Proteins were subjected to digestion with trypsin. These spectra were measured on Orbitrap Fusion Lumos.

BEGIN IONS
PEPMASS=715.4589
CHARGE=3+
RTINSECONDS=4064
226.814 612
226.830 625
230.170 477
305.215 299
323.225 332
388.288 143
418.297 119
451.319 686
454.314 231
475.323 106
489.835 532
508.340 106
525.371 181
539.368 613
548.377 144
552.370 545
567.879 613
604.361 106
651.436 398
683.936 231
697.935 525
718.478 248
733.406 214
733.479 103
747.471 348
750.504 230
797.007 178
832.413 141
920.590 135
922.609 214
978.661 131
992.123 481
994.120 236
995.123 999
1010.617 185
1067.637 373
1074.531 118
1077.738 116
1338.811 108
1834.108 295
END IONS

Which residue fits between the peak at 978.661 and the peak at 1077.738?
A difference of 99.077 is observed; it matches valine (V), residue mass 99.068.

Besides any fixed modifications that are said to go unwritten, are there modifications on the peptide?
Yes, namely a TMTpro tag on the N-terminus, a TMTpro tag on K3 and a TMTpro tag on K12.

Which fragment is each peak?
451.32 [y1], 552.37 [y2], 651.44 [y3], 750.50 [y4], 1010.62 [y6], 1067.64 [y7], 475.32 [b2], 454.31 [b3++], 978.66 [b4], 489.84 [b4++], 1077.74 [b5], 539.37 [b5++], 567.88 [b6++], 697.94 [b8++], 747.47 [b9++], 797.01 [b10++], 733.48 [y4-NH3], 305.22 [whole tag]

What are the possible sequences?
- (+304.21)-GLK(+304.21)AVGPYVVTK(+304.21) [0.99]

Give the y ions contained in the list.
y1, y2, y3, y4, y6 and y7.

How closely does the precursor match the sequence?
Expected m/z 715.4590; deviation -0.1 ppm.

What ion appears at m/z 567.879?
The peak at m/z 567.879 is the ion b6++, which here means the first 6 residues (GLKAVG), charge 2+.

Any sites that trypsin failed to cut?
Yes, 1; the enzyme did not cut after K3.